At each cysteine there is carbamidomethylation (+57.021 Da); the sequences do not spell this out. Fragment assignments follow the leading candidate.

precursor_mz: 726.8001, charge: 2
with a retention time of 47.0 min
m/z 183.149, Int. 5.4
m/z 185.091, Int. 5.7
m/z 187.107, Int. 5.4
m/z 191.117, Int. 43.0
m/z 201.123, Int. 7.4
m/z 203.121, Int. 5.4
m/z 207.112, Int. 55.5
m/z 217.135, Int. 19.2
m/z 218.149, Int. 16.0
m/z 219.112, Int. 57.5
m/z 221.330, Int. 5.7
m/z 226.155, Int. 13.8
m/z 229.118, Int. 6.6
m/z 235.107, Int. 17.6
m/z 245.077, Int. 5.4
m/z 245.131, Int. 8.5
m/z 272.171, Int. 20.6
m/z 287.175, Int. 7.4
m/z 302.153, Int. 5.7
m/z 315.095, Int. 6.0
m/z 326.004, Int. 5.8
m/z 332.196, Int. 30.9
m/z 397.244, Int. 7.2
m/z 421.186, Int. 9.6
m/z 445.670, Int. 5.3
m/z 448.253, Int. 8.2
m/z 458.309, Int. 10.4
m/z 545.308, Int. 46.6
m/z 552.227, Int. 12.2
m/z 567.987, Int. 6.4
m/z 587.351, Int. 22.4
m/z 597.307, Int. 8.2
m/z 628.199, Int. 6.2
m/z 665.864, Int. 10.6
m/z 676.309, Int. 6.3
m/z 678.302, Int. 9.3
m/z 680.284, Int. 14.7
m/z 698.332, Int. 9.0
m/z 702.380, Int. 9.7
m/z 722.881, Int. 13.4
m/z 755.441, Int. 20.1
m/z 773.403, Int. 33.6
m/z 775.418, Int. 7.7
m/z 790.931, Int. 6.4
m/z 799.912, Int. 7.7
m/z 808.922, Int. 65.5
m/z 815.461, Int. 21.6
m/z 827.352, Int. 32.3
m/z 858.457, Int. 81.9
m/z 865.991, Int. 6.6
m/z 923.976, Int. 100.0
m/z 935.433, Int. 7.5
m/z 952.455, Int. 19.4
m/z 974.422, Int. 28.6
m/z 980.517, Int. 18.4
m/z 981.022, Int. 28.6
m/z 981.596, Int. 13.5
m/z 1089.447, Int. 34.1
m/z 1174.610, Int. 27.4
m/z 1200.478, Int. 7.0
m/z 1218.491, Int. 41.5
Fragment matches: 421.186 -> y3 +MDR; 552.227 -> y4 +M; 680.284 -> y5 +Q; 827.352 -> y6 +F; 974.422 -> y7 +F; 1089.447 -> y8 +D; 1218.491 -> y9 +E; 235.107 -> b2 +AY; 1200.478 -> y9-H2O; 207.112 -> a2
Proposed peptides:
  AYEDFFQMMDR [confident, 99%]
Modifications: none
Molecular formula: C64H89N15O20S2
Precursor error: +0.5 ppm
Protein match: Alpha-1,2-mannosyltransferase-like protein (CTHT_0072470, G0SFX3)
Protein's organism: Chaetomium thermophilum
Measured neutral mass: 1451.586 Da
Looks chimeric with: AFIMVATNRPFDLDEAVLR (3+, m/z 726.72): 219.112 -> b2; 332.196 -> b3; 458.309 -> y4; 587.351 -> y5; 702.380 -> y6; 815.461 -> y7; 1174.610 -> y10

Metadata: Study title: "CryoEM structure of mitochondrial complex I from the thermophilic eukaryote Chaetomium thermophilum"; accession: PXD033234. The analysed material came from Thermochaetoides thermophila. Experimental condition: material: purified mitochondrial complex I. Enzymatic digestion was performed using trypsin. Fragmentation was carried out by HCD, with Orbitrap Fusion Lumos as the instrument.